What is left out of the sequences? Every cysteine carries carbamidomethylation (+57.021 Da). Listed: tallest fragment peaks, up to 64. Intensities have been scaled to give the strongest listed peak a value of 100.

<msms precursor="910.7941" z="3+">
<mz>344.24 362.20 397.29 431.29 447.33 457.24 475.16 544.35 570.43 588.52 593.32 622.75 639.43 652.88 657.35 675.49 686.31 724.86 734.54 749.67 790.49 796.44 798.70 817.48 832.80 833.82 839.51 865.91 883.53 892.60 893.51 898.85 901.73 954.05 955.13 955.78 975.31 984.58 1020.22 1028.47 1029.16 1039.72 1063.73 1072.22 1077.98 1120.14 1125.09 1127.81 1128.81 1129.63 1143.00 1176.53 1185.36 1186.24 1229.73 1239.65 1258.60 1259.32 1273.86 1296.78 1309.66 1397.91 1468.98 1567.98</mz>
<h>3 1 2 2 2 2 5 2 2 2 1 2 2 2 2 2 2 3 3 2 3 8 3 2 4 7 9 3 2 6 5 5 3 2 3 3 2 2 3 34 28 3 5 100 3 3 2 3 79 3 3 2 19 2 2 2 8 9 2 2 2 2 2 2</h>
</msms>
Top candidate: LTFIISPQWFTNHGLTNQNFDAR[+10.0083]
P(correct): 90%
Elemental formula: C119[13C]6H182N30[15N]4O35 | Calculated mass: 2729.3590 Da | Mass error: +0.6 ppm | Cleavages seen: 9 of 22 | Source protein: Protein DltD (dltD, A0A0H3K6Z5) | Location: 122-144 | Taxon: Staphylococcus aureus | Measured neutral mass: 2729.360 Da | Residues the ladder does not order: L1-T2, P7-F10, T11-N12, H13-L15, T16-A22
Matched peaks:
ion	m/z
y8	975.31
y13^2+	749.67
y17^2+	1028.47
y18^2+	1072.22
y19^2+	1128.81
y20^2+	1185.36
y21^2+	1258.60
y21^3+	839.51
b4	475.16
b12^2+	724.86
b22^2+	1273.86
b3-H2O	344.24
b5-H2O	570.43
a4	447.33

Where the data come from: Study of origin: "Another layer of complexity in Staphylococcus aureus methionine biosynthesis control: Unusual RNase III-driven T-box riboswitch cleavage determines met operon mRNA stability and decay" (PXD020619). In terms of species, the sample is from Staphylococcus aureus subsp. aureus str. Newman. Experimental condition: strain: Newman; material: cells; medium: chemically defined medium without methionine; treatment: methionine addition after methionine deprivation; dose: 10 mM methionine. Proteins were proteolysed with trypsin. Fragment tolerance: 0.5 m/z.